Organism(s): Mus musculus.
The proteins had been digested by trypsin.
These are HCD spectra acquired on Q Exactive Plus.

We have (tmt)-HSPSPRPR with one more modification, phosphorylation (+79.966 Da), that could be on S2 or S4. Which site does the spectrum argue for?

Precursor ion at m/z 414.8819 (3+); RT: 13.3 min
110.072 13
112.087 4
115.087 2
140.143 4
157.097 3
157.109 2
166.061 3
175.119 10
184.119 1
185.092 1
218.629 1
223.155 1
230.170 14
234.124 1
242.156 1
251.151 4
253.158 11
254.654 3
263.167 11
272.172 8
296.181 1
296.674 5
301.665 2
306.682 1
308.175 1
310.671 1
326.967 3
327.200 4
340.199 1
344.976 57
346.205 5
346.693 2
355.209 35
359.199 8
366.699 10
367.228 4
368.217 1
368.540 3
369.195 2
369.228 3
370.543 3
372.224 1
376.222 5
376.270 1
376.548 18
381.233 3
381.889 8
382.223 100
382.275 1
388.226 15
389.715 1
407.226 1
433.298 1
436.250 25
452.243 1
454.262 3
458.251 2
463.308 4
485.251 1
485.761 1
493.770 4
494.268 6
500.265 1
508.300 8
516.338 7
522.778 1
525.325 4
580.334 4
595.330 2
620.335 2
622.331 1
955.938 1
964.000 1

Evidence: y5²⁺ at 306.682 and y6²⁺ at 355.209. Fits S2. Does not fit S4. The modification lies on S2, hence (tmt)-HS(ph)PSPRPR.

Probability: 98%
Peak annotations: 175.119 (y1) | 272.172 (y2) | 525.325 (y4) | 263.167 (y4²⁺) | 306.682 (y5²⁺) | 355.209 (y6²⁺) | 367.228 (b1) | 184.119 (b1²⁺) | 157.109 (y1-H2O) | 508.300 (y4-NH3) | 254.654 (y4-NH3²⁺) | 595.330 (y5-NH3) | 346.205 (y6-H2O²⁺) | 346.693 (y6-NH3²⁺) | 389.715 (y7-H3PO4²⁺) | 436.250 (b2-H3PO4) | 218.629 (b2-H3PO4²⁺) | 620.335 (b4-H3PO4) | 310.671 (b4-H3PO4²⁺) | 359.199 (b5-H3PO4²⁺) | 382.223 (precursor-H3PO4³⁺) | 157.097 (int. PS-CO) | 185.092 (int. PS) | 110.072 (imm(H)) | 112.087 (imm(R-NH3)) | 230.170 (tag ion)